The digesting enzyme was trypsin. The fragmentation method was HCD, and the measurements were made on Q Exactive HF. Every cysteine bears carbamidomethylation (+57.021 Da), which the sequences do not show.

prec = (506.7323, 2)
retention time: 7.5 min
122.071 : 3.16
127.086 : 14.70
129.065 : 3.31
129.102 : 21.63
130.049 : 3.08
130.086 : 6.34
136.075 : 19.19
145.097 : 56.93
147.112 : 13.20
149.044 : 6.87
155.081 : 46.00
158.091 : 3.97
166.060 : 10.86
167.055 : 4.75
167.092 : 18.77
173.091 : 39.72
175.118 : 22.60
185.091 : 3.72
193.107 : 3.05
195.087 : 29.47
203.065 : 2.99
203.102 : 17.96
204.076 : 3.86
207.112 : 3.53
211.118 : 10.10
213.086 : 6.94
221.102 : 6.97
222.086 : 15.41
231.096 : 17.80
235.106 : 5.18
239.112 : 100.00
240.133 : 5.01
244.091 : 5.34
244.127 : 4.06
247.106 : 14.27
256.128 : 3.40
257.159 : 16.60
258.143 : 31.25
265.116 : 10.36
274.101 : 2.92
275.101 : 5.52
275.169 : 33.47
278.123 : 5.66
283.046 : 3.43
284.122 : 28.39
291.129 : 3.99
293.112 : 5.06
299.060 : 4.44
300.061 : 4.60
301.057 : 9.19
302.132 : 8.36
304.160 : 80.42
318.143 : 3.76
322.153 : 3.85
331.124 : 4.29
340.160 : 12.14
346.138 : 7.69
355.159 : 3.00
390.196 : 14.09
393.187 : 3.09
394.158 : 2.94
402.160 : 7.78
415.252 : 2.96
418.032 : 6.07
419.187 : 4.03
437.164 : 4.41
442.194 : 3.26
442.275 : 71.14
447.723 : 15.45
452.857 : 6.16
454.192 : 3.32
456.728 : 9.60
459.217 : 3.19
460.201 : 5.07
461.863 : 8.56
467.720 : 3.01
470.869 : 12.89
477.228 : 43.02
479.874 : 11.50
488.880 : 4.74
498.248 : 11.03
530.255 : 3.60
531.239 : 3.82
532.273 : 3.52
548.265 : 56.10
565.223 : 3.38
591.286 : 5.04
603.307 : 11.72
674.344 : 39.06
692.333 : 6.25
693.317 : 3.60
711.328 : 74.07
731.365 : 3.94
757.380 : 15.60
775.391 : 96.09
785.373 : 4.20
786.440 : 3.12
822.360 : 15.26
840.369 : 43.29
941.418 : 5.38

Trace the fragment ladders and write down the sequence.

At charge 2+, a precursor m/z of 506.7323 gives a neutral mass of 1011.450 Da.

With water plus a proton (19.018) as the starting point, the y ladder from the C-terminus reads:
y1 147.112: +128.094 = K
y2 275.169: +128.057 = Q
y3 390.196: +115.027 = D
y4 477.228: +87.032 = S
y5 548.265: +71.037 = A
y6 711.328: +163.063 = Y
y7 840.369: +129.041 = E
y8 941.418: +101.049 = T
MH+ exceeds the last y ion by 71.04, corresponding to A

From the N-terminus, the b series, with one proton (1.007) as its origin:
b2 173.091: +172.084 = possibly A + T (order not shown)
b3 302.132: +129.041 = E

Matched to ATEYASDQK, 1011.451 Da calc.

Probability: 99%
Fragment assignments:
129.102 → y1-18
130.086 → y1-17
136.075 → Y immonium
145.097 → a2
147.112 → y1
155.081 → b2-18
173.091 → b2
257.159 → y2-18
258.143 → y2-17
274.101 → int ASD
275.169 → y2
284.122 → b3-18
302.132 → b3
331.124 → int SDQ
390.196 → y3
394.158 → int TEY
402.160 → int ASDQ
437.164 → int YASD
459.217 → y4-18
460.201 → y4-17
477.228 → y4
530.255 → y5-18
531.239 → y5-17
548.265 → y5
693.317 → y6-18
711.328 → y6
822.360 → y7-18
840.369 → y7
941.418 → y8
Likely also present: THTAAIDER, 2+, precursor 507.25. Ions: y1 175.118, b2 239.112, y2 304.160, b3 340.160, y3 419.187, y4 532.273, y5 603.307, y6 674.344, y7 775.391